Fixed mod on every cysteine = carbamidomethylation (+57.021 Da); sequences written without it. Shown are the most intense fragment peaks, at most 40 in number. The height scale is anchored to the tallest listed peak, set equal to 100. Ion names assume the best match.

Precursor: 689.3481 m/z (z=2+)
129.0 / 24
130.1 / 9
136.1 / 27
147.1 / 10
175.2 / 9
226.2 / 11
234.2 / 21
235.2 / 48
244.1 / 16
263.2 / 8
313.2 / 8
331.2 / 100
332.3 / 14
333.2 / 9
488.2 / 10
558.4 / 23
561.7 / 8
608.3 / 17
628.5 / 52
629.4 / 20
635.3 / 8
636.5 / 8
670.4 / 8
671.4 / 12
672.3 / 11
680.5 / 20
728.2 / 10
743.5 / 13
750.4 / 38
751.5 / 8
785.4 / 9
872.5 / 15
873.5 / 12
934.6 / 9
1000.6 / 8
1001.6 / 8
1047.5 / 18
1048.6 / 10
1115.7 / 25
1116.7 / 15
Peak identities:
  331.2 y3
  628.5 y6
  235.2 a2
  750.4 b6
  1115.7 y10
  558.4 y10^2
  234.2 y2
  629.4 y6 isotope
  680.5 p-18^2
  1047.5 b9
  1116.7 y10 isotope
  872.5 y8
  743.5 y7
  147.1 y1
  488.2 b4-18
  1048.6 b9 isotope
  263.2 b2
  313.2 y3-18
  751.5 b6 isotope
  1000.6 y9
  635.3 b5
Peptide candidates:
1. YVDKEDPSLPSK	near certain, 99%
Modifications: none
Formula: C61H96N14O22
Monoisotopic mass: 1376.6824 Da
Protein: NLI interacting factor family phosphatase (TGME49_202550, S8F348)
Taxon: Toxoplasma gondii
Observed mass: 1376.682 Da
Order taken from the database: Y1-V2, P7-L9

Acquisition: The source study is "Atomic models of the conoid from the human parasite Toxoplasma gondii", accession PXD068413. Sample species: Toxoplasma gondii. The proteins had been digested by trypsin. Mass spectrometer: Orbitrap Eclipse. Low-resolution MS/MS; allow 0.5 m/z on fragment masses.